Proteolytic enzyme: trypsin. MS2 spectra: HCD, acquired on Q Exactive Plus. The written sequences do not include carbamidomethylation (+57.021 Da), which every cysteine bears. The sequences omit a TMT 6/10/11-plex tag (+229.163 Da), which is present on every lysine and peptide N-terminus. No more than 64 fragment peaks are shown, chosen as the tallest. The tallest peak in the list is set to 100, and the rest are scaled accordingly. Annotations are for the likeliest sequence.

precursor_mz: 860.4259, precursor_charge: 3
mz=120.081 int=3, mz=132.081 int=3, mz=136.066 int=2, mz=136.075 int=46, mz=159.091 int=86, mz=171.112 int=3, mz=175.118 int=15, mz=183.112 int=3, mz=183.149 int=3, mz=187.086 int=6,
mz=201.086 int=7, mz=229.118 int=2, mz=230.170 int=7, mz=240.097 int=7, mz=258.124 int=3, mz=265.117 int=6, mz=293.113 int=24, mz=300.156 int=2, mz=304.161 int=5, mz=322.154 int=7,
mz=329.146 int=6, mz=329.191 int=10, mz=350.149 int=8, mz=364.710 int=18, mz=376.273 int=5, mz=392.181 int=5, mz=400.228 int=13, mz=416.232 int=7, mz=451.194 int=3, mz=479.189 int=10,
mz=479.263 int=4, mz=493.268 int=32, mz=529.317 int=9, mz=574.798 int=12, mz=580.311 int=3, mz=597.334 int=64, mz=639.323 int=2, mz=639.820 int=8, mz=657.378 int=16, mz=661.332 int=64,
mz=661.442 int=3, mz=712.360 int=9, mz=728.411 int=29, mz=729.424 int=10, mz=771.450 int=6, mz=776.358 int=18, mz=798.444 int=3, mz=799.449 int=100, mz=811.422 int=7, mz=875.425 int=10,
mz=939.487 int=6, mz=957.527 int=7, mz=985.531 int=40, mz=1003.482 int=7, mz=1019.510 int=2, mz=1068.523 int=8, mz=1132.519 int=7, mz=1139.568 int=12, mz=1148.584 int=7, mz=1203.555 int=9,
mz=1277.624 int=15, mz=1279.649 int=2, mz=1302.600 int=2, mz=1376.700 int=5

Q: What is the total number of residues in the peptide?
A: It contains 20 residues.

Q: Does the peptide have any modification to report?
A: Yes, modified as follows: oxidation on M18.

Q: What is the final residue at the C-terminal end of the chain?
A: Arginine, R.

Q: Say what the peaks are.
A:
- 175.118: y1
- 304.161: y2
- 451.194: y3
- 661.332: y5
- 776.358: y6
- 875.425: y7
- 1003.482: y8
- 1132.519: y9
- 1203.555: y10
- 416.232: b2
- 529.317: b3
- 657.378: b4
- 728.411: b5
- 799.449: b6
- 985.531: b7
- 1148.584: b8
- 1277.624: b9
- 1376.700: b10
- 597.334: y5-CH4SO
- 712.360: y6-CH4SO
- 811.422: y7-CH4SO
- 939.487: y8-CH4SO
- 1068.523: y9-CH4SO
- 1139.568: y10-CH4SO
- 771.450: a6
- 957.527: a7
- 171.112: int VA
- 201.086: int AE
- 229.118: int DL
- 258.124: int AW
- 265.117: int YE-CO
- 293.113: int YE
- 300.156: int EVA
- 322.154: int WY-CO
- 329.146: int AEQ
- 350.149: int WY
- 392.181: int YEV
- 479.189: int WYE
- 136.075: Imm-Y
- 159.091: Imm-W
- 230.170: tag ion

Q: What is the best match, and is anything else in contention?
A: ADLQAAWYEVAEQVDPLM(+15.99)ER (high, 99%)

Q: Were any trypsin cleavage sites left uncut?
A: No.

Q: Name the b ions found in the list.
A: b2, b3, b4, b5, b6, b7, b8, b9 and b10.

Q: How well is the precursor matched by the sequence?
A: With a calculated m/z of 860.4265, the error comes to -0.7 ppm.